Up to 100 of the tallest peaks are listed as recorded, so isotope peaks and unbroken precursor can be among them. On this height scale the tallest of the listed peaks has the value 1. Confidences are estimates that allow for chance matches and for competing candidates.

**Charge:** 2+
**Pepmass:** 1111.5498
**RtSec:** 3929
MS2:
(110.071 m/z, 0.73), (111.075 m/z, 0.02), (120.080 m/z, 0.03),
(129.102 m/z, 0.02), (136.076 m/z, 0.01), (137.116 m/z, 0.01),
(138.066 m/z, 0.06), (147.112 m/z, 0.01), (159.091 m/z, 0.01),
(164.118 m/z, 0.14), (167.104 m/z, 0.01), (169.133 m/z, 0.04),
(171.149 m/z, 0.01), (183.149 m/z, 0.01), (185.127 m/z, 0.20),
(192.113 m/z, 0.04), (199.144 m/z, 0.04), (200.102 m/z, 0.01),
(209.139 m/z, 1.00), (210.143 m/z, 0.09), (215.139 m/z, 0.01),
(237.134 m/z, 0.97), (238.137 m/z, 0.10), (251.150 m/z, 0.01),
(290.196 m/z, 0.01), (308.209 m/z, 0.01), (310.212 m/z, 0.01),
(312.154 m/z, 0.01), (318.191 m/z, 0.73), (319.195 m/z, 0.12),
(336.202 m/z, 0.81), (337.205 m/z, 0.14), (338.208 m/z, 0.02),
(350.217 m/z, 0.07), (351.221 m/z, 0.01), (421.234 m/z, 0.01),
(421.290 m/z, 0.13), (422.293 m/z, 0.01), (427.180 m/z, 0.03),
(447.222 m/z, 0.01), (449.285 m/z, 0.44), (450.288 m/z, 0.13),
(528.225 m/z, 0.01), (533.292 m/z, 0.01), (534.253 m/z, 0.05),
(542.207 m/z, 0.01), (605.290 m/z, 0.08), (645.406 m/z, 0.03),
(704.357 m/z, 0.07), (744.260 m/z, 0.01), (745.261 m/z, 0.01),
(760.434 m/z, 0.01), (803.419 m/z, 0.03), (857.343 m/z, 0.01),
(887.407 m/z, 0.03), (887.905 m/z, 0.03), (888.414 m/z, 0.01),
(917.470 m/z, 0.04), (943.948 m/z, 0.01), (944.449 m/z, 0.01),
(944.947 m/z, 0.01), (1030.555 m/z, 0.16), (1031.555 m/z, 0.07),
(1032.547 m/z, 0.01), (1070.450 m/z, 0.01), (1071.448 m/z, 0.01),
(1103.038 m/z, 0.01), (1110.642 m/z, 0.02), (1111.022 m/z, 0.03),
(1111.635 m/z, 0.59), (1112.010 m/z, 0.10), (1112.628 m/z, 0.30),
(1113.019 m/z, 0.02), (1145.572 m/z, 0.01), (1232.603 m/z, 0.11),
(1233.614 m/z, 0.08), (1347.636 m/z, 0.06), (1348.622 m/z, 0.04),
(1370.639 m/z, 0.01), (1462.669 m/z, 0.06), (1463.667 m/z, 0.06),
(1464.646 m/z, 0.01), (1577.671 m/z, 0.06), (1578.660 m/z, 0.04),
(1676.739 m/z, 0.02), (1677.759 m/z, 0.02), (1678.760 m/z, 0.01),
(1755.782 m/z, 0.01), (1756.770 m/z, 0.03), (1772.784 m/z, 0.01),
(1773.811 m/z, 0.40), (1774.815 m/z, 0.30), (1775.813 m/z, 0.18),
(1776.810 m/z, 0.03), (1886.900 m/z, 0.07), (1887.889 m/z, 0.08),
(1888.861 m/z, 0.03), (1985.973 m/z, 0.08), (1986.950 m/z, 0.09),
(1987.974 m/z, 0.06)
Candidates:
1) HVVLPVDDDSDLNVVASFDR(+10.01) (very high)
Modified residues: a heavy SILAC label on R20
Share of listed intensity explained: 81%
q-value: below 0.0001
From protein: Retinoblastoma-binding protein 5 (RBBP5, Q15291)
Protein positions: 142-161
Species: Homo sapiens
Order taken from the database: H1-V2, F18-D19
Matched peaks: 110.07 -> imm H, 111.08 -> imm H 13C, 120.08 -> imm F, 171.15 -> internal VV-CO, 185.13 -> y1, 199.14 -> internal VV, 209.14 -> a2, 210.14 -> a2 13C, 237.13 -> b2, 238.14 -> b2 13C, 308.21 -> a3, 310.21 -> internal VLP, 312.15 -> internal PVD, 318.19 -> b3-H2O, 319.20 -> b3-H2O 13C, 336.20 -> b3, 337.21 -> b3 13C, 338.21 -> b3 13C2, 421.29 -> a4, 422.29 -> a4 13C, 427.18 -> internal PVDD, 447.22 -> y3, 449.29 -> b4, 450.29 -> b4 13C, 534.25 -> y4, 542.21 -> internal PVDDD, 605.29 -> y5, 645.41 -> b6, 704.36 -> y6, 760.43 -> b7, 803.42 -> y7, 887.41 -> y16(2+), 887.91 -> y16(2+) 13C, 888.41 -> y16(2+) 13C2, 917.47 -> y8, 943.95 -> y17(2+), 944.45 -> y17(2+) 13C, 944.95 -> y17(2+) 13C2, 1030.56 -> y9, 1031.56 -> y9 13C, 1103.04 -> parent-NH3(2+), 1145.57 -> y10, 1232.60 -> y11, 1233.61 -> y11 13C, 1347.64 -> y12, 1462.67 -> y13, 1463.67 -> y13 13C, 1577.67 -> y14, 1676.74 -> y15, 1755.78 -> y16-H2O, 1756.77 -> y16-NH3, 1773.81 -> y16, 1774.82 -> y16 13C, 1775.81 -> y16 13C2, 1776.81 -> y16 13C3, 1886.90 -> y17, 1887.89 -> y17 13C, 1985.97 -> y18

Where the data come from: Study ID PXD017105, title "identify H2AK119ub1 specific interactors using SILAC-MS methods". Sample: Homo sapiens. The sample: strain: HEK293T; material: nuclear extract pull-down; extract: mononucleosome pull-down, in-gel digest; bait: H2AK119ub1 mononucleosome and unmodified H2A mononucleosome mixed. Peptides were generated by digestion with trypsin. Instrument used: Q Exactive. Fragmentation used: HCD.